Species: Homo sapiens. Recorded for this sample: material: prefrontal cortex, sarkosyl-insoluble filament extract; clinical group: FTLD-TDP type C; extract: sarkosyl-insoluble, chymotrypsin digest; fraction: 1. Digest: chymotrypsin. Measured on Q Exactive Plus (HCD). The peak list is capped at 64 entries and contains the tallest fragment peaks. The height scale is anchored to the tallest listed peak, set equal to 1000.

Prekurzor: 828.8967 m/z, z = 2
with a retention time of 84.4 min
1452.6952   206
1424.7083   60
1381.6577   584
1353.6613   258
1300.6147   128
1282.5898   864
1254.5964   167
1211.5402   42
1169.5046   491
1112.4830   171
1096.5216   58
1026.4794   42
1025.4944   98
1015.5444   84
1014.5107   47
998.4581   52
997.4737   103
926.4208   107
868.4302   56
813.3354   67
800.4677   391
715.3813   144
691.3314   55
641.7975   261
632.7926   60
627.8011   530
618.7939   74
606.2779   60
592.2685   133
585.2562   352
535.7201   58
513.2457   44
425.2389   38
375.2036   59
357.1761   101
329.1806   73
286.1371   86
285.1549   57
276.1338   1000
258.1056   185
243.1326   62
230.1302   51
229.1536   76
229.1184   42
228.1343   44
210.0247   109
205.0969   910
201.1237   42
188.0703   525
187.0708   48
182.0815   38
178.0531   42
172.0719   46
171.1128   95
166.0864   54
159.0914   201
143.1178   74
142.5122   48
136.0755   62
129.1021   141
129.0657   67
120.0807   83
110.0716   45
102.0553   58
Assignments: 205.0969 [y1 +W], 276.1338 [y2 +A], 375.2036 [y3 +V], 1300.6147 [y11], 129.0657 [b2 +AG], 258.1056 [b3 +E], 357.1761 [b4 +V], 1112.4830 [b10], 1169.5046 [b11 +G], 585.2562 [b11^2], 1282.5898 [b12 +L], 641.7975 [b12^2], 1381.6577 [b13 +V], 691.3314 [b13^2], 1452.6952 [b14 +A], 632.7926 [b12-H2O^2], 329.1806 [a4], 1254.5964 [a12], 1353.6613 [a13], 1424.7083 [a14], 143.1178 [GL-CO internal], 171.1128 [GL internal], 187.0708 [GE internal], 201.1237 [EV-CO internal], 229.1184 [EV internal], 286.1371 [GEV internal], 102.0553 [Imm-E], 159.0914 [Imm-W]
Candidates, best first:
1. AGEVPREEEDGLVAW, probability 0.99
PTMs: none
Chemical formula: C72H109N19O26
Calculated mass: 1655.7791 Da
Share of listed intensity explained: 64%
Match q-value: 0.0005
Observed mass: 1655.779 Da
Stretches of unproven order: A1-G2, P5-D10